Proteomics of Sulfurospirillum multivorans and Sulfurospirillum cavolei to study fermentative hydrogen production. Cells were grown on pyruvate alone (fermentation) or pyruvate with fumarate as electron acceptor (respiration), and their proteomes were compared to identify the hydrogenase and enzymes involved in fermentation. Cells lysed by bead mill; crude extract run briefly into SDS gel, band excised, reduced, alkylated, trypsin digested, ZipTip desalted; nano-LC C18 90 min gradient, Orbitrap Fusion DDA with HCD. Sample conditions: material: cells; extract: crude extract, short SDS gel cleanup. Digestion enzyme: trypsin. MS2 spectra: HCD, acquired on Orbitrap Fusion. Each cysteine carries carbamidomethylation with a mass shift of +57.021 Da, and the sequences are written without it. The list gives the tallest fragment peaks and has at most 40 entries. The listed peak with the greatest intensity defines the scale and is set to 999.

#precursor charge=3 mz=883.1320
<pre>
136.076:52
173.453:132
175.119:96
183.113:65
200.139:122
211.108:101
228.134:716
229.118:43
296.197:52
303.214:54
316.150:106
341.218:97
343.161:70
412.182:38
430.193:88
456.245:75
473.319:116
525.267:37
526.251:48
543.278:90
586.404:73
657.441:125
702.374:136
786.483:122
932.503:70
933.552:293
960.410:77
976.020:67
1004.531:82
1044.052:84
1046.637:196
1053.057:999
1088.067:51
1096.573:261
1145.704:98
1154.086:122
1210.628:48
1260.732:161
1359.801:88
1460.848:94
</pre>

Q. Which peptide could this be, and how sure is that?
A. LNLDSPGSGTNMTVDVIFEALGIKR
Posterior probability: 0.99

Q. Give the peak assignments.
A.
175.12,y1
303.21,y2
473.32,y4
586.40,y5
657.44,y6
786.48,y7
933.55,y8
1046.64,y9
1145.70,y10
1260.73,y11
1359.80,y12
1460.85,y13
932.50,y17^2
976.02,y18^2
1004.53,y19^2
1053.06,y20^2
1096.57,y21^2
1154.09,y22^2
1210.63,y23^2
228.13,b2
341.22,b3
456.25,b4
543.28,b5
1044.05,y20-H2O^2
1088.07,y21-NH3^2
211.11,b2-NH3
525.27,b5-H2O
526.25,b5-NH3
200.14,a2
229.12,internal LD
316.15,internal LDS
343.16,internal NLD
430.19,internal NLDS

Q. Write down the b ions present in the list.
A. b2, b3, b4 and b5.

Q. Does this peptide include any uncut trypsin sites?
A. No cut occurred after K24, so the count is 1.

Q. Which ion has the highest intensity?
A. Peak m/z 1053.057 -> y20^2: the last 20 residues (PGSGTNMTVDVIFEALGIKR), charge 2+.

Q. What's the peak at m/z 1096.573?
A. m/z 1096.573, ion y21^2, the last 21 residues (SPGSGTNMTVDVIFEALGIKR), charge 2+.